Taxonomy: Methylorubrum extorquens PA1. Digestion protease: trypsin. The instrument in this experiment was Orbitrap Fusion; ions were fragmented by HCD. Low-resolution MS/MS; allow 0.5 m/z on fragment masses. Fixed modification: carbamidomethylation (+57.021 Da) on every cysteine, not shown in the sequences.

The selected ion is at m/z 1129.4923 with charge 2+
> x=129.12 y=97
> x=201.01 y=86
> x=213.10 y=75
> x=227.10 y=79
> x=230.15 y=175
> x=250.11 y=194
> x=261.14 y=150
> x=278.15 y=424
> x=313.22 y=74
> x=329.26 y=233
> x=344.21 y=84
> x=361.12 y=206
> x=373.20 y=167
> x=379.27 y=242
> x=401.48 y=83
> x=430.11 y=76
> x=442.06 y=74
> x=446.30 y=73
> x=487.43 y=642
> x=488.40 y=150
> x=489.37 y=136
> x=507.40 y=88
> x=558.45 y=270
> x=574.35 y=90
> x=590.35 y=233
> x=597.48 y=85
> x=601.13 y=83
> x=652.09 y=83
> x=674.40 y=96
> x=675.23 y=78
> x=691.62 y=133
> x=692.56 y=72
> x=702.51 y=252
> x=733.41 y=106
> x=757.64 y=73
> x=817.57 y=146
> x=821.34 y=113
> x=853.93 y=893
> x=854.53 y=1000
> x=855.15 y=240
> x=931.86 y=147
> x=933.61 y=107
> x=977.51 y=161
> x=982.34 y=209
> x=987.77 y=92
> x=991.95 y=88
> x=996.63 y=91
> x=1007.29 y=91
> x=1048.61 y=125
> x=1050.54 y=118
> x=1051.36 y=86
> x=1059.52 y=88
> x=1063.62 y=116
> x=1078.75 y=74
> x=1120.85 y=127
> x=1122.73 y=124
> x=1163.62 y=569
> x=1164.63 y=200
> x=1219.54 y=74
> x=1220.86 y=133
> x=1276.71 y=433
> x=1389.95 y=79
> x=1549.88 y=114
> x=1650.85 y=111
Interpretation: NYTQTTCLIDSCDGAAGTGPR
Estimated confidence: 0.99
Competing matches: nothing close
Elemental formula: C90H144N28O36S2
Precursor error: -1.7 ppm
Matched intensity: 43%
Bond coverage: 12 of 20
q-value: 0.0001
Protein: Outer membrane protein beta-barrel domain-containing protein (TK0001_0351, A0A2N9AHY4)
Protein's organism: Methylorubrum extorquens
Residues the ladder does not order: N1-Y2, S11-A15, G17-T18, G19-R21
Fragment annotation: 250.11 = a2, 261.14 = b2-NH3, 278.15 = b2, 329.26 = y3, 361.12 = b3-H2O, 379.27 = b3, 487.43 = y5, 488.40 = y5 13C, 507.40 = b4, 558.45 = y6, 590.35 = b5-H2O, 1048.61 = y11, 1063.62 = y20-H2O^2+, 1078.75 = b9-NH3, 1120.85 = prec-H2O^2+, 1163.62 = y12, 1164.63 = y12 13C, 1276.71 = y13, 1389.95 = y14, 1549.88 = y15, 1650.85 = y16